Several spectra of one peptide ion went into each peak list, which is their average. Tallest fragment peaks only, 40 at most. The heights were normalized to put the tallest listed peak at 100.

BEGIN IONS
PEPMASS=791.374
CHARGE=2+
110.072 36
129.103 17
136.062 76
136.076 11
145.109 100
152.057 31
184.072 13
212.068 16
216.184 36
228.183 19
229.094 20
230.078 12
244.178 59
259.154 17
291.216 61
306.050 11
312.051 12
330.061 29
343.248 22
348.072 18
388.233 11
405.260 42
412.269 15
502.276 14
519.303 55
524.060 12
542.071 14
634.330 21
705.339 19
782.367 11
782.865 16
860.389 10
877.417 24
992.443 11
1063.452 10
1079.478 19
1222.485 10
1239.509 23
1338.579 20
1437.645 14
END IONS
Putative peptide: [iTRAQ4plex]-VVC[Carbamidomethyl]SDNEDNNK[iTRAQ4plex] (99%)
Modifications: an iTRAQ 4-plex tag on the N-terminus, carbamidomethylation on C3 and an iTRAQ 4-plex tag on K11
Elemental formula: C57[13C]6H104N18[15N]2O25S
Theoretical neutral mass: 1580.7344 Da
Explained intensity: 63%
Residues the ladder does not order: N6-E7
Peak labels: y1 (291.216); y2 (405.260); y3 (519.303); y4 (634.330); y6 (877.417); y7 (992.443); y8 (1079.478); y9 (1239.509); y10 (1338.579); b1 (244.178); b2 (343.248); b5 (705.339); b8 (1063.452); y2-NH3 (388.233); y3-NH3 (502.276); y6-NH3 (860.389); y9-NH3 (1222.485); a1 (216.184); precursor-H2O(2+) (782.367); precursor-NH3(2+) (782.865); internal NN (229.094); internal DN (230.078); cleaved tag (145.109)

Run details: The sample was sourced from Plasmodium falciparum. How were the ions fragmented? By HCD.